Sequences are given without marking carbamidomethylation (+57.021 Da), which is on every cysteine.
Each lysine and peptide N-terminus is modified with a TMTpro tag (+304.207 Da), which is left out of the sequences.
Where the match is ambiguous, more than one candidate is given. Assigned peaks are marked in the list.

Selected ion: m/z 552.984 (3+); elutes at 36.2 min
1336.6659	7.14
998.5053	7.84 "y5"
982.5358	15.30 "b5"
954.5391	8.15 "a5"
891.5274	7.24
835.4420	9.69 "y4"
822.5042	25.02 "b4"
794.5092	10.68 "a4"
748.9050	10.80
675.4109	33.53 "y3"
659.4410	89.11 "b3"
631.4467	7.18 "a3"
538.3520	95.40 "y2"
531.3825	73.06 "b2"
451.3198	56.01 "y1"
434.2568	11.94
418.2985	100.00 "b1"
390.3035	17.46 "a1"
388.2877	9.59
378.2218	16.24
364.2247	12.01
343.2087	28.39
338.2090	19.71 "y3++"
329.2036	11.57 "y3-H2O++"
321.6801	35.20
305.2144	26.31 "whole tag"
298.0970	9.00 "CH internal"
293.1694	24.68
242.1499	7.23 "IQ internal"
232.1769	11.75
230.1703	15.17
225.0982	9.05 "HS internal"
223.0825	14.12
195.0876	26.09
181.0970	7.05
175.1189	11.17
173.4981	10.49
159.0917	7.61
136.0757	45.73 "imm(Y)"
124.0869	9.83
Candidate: LIQYCHSK 99%
PTMs: only the fixed ones
Elemental formula: C62[13C]14H123N15[15N]4O19S
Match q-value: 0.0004

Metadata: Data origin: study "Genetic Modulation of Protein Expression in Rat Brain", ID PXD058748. Material from Rattus norvegicus was analysed. Sample conditions: material: whole brain. The digesting enzyme was trypsin. Run on Orbitrap Fusion, fragmented with HCD.